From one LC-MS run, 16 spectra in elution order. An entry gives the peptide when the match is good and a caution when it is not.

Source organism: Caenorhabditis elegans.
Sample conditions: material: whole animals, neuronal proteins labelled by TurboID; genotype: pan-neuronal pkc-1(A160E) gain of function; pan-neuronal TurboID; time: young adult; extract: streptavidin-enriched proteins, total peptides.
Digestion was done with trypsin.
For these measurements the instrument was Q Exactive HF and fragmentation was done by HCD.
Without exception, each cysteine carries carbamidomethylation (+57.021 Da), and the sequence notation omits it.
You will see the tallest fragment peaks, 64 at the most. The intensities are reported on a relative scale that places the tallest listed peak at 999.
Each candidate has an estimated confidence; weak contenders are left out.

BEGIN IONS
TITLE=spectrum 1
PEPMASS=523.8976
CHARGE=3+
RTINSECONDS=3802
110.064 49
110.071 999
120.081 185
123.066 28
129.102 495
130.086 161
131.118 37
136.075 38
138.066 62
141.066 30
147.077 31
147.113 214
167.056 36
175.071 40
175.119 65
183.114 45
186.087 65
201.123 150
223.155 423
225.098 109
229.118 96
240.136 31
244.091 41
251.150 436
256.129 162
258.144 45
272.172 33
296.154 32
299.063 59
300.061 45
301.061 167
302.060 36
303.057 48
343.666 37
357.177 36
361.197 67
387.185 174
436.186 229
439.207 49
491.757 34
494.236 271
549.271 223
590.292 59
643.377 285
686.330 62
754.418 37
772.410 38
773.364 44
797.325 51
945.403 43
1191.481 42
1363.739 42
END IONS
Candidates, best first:
1) HLQDMGDSHICEK (firm, 99%)
Bond coverage: 9 of 12
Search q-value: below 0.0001
Protein match: Microsomal triglyceride transfer protein homolog (dsc-4, G5ECG7)
Location: 316-328
Taxon: Caenorhabditis elegans
Peaks accounted for: 147.113 = y1 | 436.186 = y3 | 549.271 = y4 | 686.330 = y5 | 343.666 = y5^2 | 773.364 = y6 | 387.185 = y6^2 | 945.403 = y8 | 1191.481 = y10 | 251.150 = b2 | 494.236 = b4 | 797.325 = b7 | 129.102 = y1-H2O | 130.086 = y1-NH3 | 258.144 = y2-H2O | 361.197 = b3-H2O | 223.155 = a2 | 225.098 = int. SH | 244.091 = int. QD | 357.177 = int. LQD | 110.071 = immonium H

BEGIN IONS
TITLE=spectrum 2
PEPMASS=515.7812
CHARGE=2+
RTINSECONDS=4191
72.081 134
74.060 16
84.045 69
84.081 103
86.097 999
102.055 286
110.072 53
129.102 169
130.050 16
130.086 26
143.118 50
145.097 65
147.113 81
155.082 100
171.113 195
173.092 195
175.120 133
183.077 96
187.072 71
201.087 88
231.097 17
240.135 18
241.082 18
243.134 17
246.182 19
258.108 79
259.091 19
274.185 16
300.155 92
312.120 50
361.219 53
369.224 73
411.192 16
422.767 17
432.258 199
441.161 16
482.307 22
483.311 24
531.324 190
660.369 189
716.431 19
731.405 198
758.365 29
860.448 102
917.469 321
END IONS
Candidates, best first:
1) IGEAEVASVR (firm, 99%)
Bond coverage: 9 of 9
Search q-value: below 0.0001
Protein match: Phosphoglucomutase-2 (pgm-2, O45934)
Location: 492-501
Taxon: Caenorhabditis elegans
Peaks accounted for: 175.120 = y1 | 274.185 = y2 | 361.219 = y3 | 432.258 = y4 | 531.324 = y5 | 660.369 = y6 | 731.405 = y7 | 860.448 = y8 | 917.469 = y9 | 171.113 = b2 | 300.155 = b3 | 143.118 = a2 | 173.092 = int. EA-CO | 183.077 = int. EA-H2O | 187.072 = int. GE | 201.087 = int. EA | 258.108 = int. GEA | 72.081 = immonium V | 84.045 = immonium E-H2O | 86.097 = immonium L/I | 102.055 = immonium E

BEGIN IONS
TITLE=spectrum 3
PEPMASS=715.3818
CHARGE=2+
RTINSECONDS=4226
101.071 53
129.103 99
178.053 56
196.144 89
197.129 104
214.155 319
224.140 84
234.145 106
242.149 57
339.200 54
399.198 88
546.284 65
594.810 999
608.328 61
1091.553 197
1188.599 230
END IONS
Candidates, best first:
1) QLPPGETVTSSVSK (good, 90%)
Bond coverage: 4 of 13
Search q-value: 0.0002
Protein match: J domain-containing protein (dnj-16, C1P627)
Location: 160-173
Taxon: Caenorhabditis elegans
Peaks accounted for: 234.145 = y2 | 608.328 = y6 | 1091.553 = y11 | 546.284 = y11^2 | 1188.599 = y12 | 594.810 = y12^2 | 242.149 = b2 | 339.200 = b3 | 129.103 = y1-H2O | 224.140 = b2-H2O | 101.071 = a1 | 214.155 = a2

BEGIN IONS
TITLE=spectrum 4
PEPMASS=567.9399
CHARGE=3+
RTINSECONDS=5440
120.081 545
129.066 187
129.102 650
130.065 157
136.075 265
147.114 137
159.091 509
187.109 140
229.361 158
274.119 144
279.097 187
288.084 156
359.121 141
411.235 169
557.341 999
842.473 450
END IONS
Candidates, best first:
1) AGDDVSWEGLDPANKK (good, 90%)
Bond coverage: 5 of 15
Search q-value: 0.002
Protein match: glutamate synthase (NADH) (CELE_W07E11.1, K8F7V7)
Location: 1950-1965
Taxon: Caenorhabditis elegans
Peaks accounted for: 147.114 = y1 | 557.341 = y5 | 842.473 = y8 | 129.066 = b2 | 359.121 = b4 | 129.102 = y1-H2O | 187.109 = int. VS | 274.119 = int. SW | 288.084 = int. GDD | 411.235 = int. PANK | 159.091 = immonium W

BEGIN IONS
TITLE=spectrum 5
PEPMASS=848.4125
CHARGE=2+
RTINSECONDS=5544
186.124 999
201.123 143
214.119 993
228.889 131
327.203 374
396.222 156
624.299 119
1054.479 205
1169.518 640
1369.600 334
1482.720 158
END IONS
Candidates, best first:
1) NVLSIDGANSTEFNSK (good, 90%)
Bond coverage: 5 of 15
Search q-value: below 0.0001
Protein match: CTP synthase (ctps-1, A0A8S4QD99)
Location: 439-454
Taxon: Caenorhabditis elegans
Peaks accounted for: 624.299 = y5 | 1054.479 = y10 | 1169.518 = y11 | 1482.720 = y14 | 214.119 = b2 | 327.203 = b3 | 396.222 = b4-H2O | 186.124 = a2 | 201.123 = int. LS

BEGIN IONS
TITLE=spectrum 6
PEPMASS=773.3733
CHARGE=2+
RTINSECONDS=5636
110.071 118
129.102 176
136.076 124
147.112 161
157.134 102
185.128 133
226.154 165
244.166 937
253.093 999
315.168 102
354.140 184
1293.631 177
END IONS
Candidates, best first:
1) DHTEITEITFDPK (good, 90%)
Bond coverage: 4 of 12
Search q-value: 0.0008
Protein match: peptide-methionine (S)-S-oxide reductase (msra-1, O02089)
Location: 48-60
Taxon: Caenorhabditis elegans
Peaks accounted for: 147.112 = y1 | 244.166 = y2 | 253.093 = b2 | 354.140 = b3 | 129.102 = y1-H2O | 226.154 = y2-H2O | 110.071 = immonium H

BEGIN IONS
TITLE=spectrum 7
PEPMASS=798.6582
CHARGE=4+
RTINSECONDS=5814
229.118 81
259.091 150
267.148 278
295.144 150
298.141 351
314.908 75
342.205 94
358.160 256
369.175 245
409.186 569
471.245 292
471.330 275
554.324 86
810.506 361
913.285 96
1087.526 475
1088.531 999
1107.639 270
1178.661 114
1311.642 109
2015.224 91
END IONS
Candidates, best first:
1) IVEEVPAEAMEVDGDAKTEAPAEPLEPVKK (tentative, 60%)
Peaks accounted for: 471.330 = y4 | 810.506 = y7 | 1107.639 = y10 | 554.324 = y10^2 | 1178.661 = y11 | 1311.642 = y25^2 | 342.205 = b3 | 471.245 = b4 | 298.141 = int. PAE | 358.160 = int. VEE | 369.175 = int. PAEA

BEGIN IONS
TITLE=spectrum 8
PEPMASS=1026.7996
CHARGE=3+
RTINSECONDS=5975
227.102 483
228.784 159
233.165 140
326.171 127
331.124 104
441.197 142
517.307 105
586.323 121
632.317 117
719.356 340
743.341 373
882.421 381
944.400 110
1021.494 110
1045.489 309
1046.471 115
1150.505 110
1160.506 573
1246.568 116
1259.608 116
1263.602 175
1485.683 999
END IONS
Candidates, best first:
1) FLKQESCQEISNEPEVDYYSDLQEK (good, 90%)
Bond coverage: 10 of 24
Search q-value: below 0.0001
Protein match: AO13 ankyrin (unc-44, Q17343)
Location: 6161-6185
Taxon: Caenorhabditis elegans
Peaks accounted for: 632.317 = y5 | 719.356 = y6 | 882.421 = y7 | 1045.489 = y8 | 1160.506 = y9 | 1485.683 = y12 | 743.341 = y12^2 | 517.307 = b4 | 1021.494 = b8 | 1150.505 = b9 | 1263.602 = b10 | 1246.568 = b10-NH3 | 233.165 = a2 | 227.102 = int. EP | 326.171 = int. PEV | 331.124 = int. SNE | 441.197 = int. PEVD

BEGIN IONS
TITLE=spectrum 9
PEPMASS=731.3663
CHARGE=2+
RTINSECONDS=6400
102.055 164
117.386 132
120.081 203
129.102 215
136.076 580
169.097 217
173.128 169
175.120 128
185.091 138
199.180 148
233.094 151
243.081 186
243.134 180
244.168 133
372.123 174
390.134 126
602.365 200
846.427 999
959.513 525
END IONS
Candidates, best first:
1) EMELIDESGALVR (good, 90%)
Bond coverage: 5 of 12
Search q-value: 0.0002
Protein match: Probable replication factor A 73 kDa subunit (rpa-1, Q19537)
Location: 382-394
Taxon: Caenorhabditis elegans
Peaks accounted for: 175.120 = y1 | 602.365 = y6 | 846.427 = y8 | 959.513 = y9 | 390.134 = b3 | 243.081 = b2-H2O | 372.123 = b3-H2O | 102.055 = a1 | 233.094 = a2 | 243.134 = int. EL

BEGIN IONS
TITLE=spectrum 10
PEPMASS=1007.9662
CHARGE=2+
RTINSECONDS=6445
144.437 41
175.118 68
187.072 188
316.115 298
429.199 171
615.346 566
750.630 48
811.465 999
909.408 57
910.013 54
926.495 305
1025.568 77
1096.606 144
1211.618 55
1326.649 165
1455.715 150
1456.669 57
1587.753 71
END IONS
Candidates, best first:
1) GEELMEDDAVDPVPEITR (firm, 99%)
Bond coverage: 12 of 17
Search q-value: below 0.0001
Protein match: Transitional endoplasmic reticulum ATPase homolog 1 (cdc-48.1, P54811)
Location: 727-744
Taxon: Caenorhabditis elegans
Peaks accounted for: 175.118 = y1 | 615.346 = y5 | 811.465 = y7 | 926.495 = y8 | 1025.568 = y9 | 1096.606 = y10 | 1211.618 = y11 | 1326.649 = y12 | 1455.715 = y13 | 187.072 = b2 | 316.115 = b3 | 429.199 = b4

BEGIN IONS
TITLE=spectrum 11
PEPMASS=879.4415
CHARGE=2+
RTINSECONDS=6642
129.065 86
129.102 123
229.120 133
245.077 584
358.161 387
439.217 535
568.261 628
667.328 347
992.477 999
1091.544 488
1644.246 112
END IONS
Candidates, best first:
1) (-17.03)-QVLDEVVGASTQYTHK (good, 90%)
Bond coverage: 4 of 15
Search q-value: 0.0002
Protein match: DYnein Light chain (Tctex type) (dylt-1, Q19416)
Location: 14-29
Taxon: Caenorhabditis elegans
Peaks accounted for: 992.477 = y9 | 1091.544 = y10 | 439.217 = b4 | 568.261 = b5 | 667.328 = b6 | 129.102 = y1-H2O | 129.065 = int. GA | 229.120 = int. LD | 245.077 = int. DE | 358.161 = int. LDE

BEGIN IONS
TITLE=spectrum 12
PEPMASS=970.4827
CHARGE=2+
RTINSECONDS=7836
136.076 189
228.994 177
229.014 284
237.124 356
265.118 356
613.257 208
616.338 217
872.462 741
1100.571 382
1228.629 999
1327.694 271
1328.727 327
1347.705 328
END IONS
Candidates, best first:
1) TYANYVQDIQQAAEGLR (good, 90%)
Bond coverage: 6 of 16
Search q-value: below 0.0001
Peaks accounted for: 616.338 = y6 | 872.462 = y8 | 1100.571 = y10 | 1228.629 = y11 | 1327.694 = y12 | 265.118 = b2 | 613.257 = b5 | 237.124 = a2 | 136.076 = immonium Y

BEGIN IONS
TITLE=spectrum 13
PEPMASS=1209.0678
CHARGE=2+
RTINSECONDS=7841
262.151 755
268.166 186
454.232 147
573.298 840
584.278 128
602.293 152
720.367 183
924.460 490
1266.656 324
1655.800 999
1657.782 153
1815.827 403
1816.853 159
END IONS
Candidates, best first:
1) ATIANMCPEYGATIGFFPVDSR (good, 90%)
Bond coverage: 7 of 21
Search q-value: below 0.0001
Protein match: Cytoplasmic aconitate hydratase (aco-1, Q23500)
Location: 293-314
Taxon: Caenorhabditis elegans
Peaks accounted for: 262.151 = y2 | 573.298 = y5 | 720.367 = y6 | 924.460 = y8 | 1266.656 = y12 | 1655.800 = y15 | 1815.827 = y16 | 602.293 = b6 | 268.166 = b3-H2O | 454.232 = b5-NH3 | 584.278 = b6-H2O

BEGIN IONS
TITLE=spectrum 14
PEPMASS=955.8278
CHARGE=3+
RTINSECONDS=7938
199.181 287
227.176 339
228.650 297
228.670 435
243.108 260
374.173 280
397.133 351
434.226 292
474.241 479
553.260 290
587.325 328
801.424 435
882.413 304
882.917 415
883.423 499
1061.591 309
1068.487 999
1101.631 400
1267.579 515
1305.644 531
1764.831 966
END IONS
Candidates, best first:
1) ILQNYEIKVPPFGVAQDAETAFSEAK (tentative, 60%)
Peaks accounted for: 434.226 = y4 | 882.413 = y8 | 1068.487 = y10 | 1267.579 = y12 | 1764.831 = y17 | 882.917 = y17^2 | 227.176 = b2 | 1101.631 = b9 | 199.181 = a2 | 243.108 = int. QN | 883.423 = y17^2+i

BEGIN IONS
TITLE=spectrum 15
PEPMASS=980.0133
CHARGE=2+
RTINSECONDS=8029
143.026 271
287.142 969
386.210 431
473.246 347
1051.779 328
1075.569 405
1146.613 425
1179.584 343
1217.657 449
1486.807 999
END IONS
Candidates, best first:
1) (+42.01)-MLVSPTAAATSIEQQTIR (good, 90%)
Bond coverage: 6 of 17
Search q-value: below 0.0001
Protein match: Protein ctg-1 (ctg-1, O17907)
Location: 1-18
Taxon: Caenorhabditis elegans
Peaks accounted for: 1075.569 = y9 | 1146.613 = y10 | 1217.657 = y11 | 1486.807 = y14 | 287.142 = b2 | 386.210 = b3 | 473.246 = b4

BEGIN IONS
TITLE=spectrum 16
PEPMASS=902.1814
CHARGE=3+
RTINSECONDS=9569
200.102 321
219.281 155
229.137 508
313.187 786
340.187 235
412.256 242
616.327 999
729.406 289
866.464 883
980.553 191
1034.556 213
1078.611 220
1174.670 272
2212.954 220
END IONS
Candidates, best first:
1) AQLVLIAHDVNPLEIVLHLPALCR (good, 90%)
Bond coverage: 8 of 23
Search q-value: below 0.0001
Protein match: Large ribosomal subunit protein eL8 (rpl-7A, Q966C6)
Location: 153-176
Taxon: Caenorhabditis elegans
Peaks accounted for: 616.327 = y5 | 729.406 = y6 | 866.464 = y7 | 1078.611 = y9 | 200.102 = b2 | 313.187 = b3 | 412.256 = b4 | 1174.670 = b11 | 340.187 = int. PLE